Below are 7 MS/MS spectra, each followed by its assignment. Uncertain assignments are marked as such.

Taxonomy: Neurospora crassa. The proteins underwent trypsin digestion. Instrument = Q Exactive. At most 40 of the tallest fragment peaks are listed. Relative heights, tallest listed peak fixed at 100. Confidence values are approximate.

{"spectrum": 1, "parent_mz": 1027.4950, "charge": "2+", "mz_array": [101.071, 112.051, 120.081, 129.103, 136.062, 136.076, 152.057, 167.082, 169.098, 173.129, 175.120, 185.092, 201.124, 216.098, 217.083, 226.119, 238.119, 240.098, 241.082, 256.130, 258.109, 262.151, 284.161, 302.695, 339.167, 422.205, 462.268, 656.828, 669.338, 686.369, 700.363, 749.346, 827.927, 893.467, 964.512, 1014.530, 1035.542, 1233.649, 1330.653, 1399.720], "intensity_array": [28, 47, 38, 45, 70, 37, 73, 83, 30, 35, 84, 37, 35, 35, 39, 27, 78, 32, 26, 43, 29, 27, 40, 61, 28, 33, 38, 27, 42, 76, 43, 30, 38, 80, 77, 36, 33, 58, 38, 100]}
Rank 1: TSLPSAPS(+79.97)PTAAGTSSVSLSR
Match confidence: probable
Matched intensity: 41% | Bond coverage: 8 of 20 | Organism: Neurospora crassa
Ion assignments:
175.120: y1
262.151: y2
462.268: y4
893.467: y9
964.512: y10
1035.542: y11
1233.649: y13
749.346: y15^2
1399.720: y15-H3PO4
700.363: y15-H3PO4^2
827.927: y18-H3PO4^2
284.161: b3-H2O
238.119: PSA-H2O internal
256.130: PSA internal

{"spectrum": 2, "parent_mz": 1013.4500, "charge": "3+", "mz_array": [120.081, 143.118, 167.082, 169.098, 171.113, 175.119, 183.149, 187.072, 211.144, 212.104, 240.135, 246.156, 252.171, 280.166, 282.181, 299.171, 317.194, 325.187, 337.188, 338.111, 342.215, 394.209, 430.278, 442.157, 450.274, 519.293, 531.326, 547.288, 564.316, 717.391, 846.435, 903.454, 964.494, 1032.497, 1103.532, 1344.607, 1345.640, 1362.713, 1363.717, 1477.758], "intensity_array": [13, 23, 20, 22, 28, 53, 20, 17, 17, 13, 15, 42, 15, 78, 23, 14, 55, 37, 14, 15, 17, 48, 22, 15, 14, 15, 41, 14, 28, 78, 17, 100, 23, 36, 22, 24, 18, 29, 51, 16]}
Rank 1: GLAGASNPALMAGGLDAEGS(+79.97)DAEGEGETLAAR
Match confidence: likely
Next best: GLAGAS(+79.97)NPALMAGGLDAEGSDAEGEGETLAAR (unlikely)
These differ only in where the modification sits.
Organism: Neurospora crassa
Ion assignments, assuming the first:
175.119: y1
246.156: y2
317.194: y3
430.278: y4
531.326: y5
717.391: y7
846.435: y8
903.454: y9
1032.497: y10
1103.532: y11
171.113: b2
299.171: b4
1344.607: y14-H3PO4
143.118: a2
169.098: PA internal
187.072: DA internal
212.104: NP internal
282.181: PAL internal

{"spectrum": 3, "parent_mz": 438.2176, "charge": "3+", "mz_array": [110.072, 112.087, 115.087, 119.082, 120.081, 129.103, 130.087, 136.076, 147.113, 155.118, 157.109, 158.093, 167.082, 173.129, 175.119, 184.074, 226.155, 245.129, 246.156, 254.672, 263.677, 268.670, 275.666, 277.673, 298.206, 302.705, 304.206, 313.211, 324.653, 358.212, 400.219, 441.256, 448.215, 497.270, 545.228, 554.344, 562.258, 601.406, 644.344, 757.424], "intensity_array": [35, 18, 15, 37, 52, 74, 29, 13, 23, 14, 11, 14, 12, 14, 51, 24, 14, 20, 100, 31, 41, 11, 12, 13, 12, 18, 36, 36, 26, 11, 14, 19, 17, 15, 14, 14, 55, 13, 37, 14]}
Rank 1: RKSS(+79.97)LVNSDAR
Match confidence: likely
Next best: RKS(+79.97)SLVNSDAR (unlikely)
These differ only in where the modification sits.
Organism: Neurospora crassa
Ion assignments, assuming the first:
175.119: y1
246.156: y2
448.215: y4
562.258: y5
157.109: y1-H2O
158.093: y1-NH3
545.228: y5-NH3
441.256: b4-H3PO4
554.344: b5-H3PO4
277.673: b5-H3PO4^2
112.087: imm(R-NH3)

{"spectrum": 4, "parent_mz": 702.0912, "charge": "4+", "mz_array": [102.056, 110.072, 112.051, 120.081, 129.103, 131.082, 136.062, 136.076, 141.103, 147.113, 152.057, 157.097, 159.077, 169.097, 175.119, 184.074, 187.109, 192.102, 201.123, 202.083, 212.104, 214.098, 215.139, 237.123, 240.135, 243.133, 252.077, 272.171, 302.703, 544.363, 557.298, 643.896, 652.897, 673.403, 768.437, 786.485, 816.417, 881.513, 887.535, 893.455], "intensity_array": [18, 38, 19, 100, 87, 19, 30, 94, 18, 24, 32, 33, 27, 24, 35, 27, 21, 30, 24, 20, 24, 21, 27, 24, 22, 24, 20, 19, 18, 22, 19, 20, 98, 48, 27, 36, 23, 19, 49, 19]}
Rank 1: VGTSPRPES(+79.97)PAASNSGDDLTIEQLRK
Match confidence: possible
Next best: VGTS(+79.97)PRPESPAASNSGDDLTIEQLRK (unlikely); VGT(+79.97)SPRPESPAASNSGDDLTIEQLRK (unlikely); VGTSPRPESPAAS(+79.97)NSGDDLTIEQLRK (unlikely)
These differ only in where the modification sits.
Organism: Neurospora crassa
Ion assignments, assuming the first:
147.113: y1
544.363: y4
673.403: y5
786.485: y6
887.535: y7
157.097: b2
240.135: b3-H2O
893.455: b9-H3PO4
129.103: a2
102.056: imm(E)

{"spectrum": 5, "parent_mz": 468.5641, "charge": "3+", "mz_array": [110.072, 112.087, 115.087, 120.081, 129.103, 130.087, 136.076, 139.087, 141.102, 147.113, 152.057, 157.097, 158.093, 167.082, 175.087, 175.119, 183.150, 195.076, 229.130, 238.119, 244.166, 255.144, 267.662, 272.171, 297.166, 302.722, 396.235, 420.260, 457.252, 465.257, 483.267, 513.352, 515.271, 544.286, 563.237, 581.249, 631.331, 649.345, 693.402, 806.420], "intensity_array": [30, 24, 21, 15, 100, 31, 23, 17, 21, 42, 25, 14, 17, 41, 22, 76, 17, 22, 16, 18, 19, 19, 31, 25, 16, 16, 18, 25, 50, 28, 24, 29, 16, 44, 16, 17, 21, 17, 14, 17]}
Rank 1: ARAPS(+79.97)PSLSPNAR
Match confidence: possible
Next best: ARAPSPS(+79.97)LSPNAR (possible)
These differ only in where the modification sits.
Organism: Neurospora crassa
Ion assignments, assuming the first:
175.119: y1
457.252: y4
229.130: y4^2
544.286: y5
396.235: b4
563.237: b5
158.093: y1-NH3
465.257: b5-H3PO4
649.345: b7-H3PO4
112.087: imm(R-NH3)

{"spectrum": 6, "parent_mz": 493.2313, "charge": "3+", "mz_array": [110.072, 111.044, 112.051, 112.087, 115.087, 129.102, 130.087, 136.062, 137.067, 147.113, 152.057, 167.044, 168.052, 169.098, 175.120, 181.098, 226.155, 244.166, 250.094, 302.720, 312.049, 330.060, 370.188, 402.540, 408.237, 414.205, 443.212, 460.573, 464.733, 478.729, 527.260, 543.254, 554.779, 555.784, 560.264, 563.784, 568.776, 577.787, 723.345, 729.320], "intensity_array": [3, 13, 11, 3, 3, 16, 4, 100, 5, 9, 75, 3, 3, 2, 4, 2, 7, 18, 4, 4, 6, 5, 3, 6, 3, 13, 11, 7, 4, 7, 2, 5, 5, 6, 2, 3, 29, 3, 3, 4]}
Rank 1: RAADEADRAPT(+79.97)PK
Match confidence: confident
Matched intensity: 33% | Bond coverage: 8 of 12 | Organism: Neurospora crassa
Ion assignments:
147.113: y1
244.166: y2
414.205: b4
543.254: b5
729.320: b7
443.212: b8^2
478.729: b9^2
527.260: b10^2
129.102: y1-H2O
130.087: y1-NH3
226.155: y2-H2O
568.776: b11-H3PO4^2
460.573: precursor-H3PO4^3
112.087: imm(R-NH3)

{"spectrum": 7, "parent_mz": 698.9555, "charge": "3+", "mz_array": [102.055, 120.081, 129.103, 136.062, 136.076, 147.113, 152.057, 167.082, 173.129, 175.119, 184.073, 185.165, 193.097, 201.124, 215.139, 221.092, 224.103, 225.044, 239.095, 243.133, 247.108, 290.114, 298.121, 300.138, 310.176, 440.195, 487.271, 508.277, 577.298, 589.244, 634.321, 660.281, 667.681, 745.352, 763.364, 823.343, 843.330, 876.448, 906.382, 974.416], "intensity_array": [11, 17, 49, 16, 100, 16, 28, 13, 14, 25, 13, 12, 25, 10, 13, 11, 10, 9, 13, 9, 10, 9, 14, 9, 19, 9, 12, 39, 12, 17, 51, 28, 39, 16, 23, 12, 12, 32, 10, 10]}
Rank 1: GYS(+79.97)PMAAYTVIEGS(+79.97)PTYK
Match confidence: confident
Matched intensity: 67% | Bond coverage: 5 of 17 | Organism: Neurospora crassa
Ion assignments:
147.113: y1
310.176: y2
508.277: y4
974.416: y8
221.092: b2
129.103: y1-H2O
577.298: y5-H3PO4
634.321: y6-H3PO4
763.364: y7-H3PO4
843.330: y7-H2O
876.448: y8-H3PO4
290.114: b3-H3PO4
589.244: b6-H3PO4
660.281: b7-H3PO4
823.343: b8-H3PO4
193.097: a2
173.129: TV-CO internal
201.124: TV internal
215.139: IE-CO internal
243.133: IE internal
300.138: PMA internal
102.055: imm(E)
136.076: imm(Y)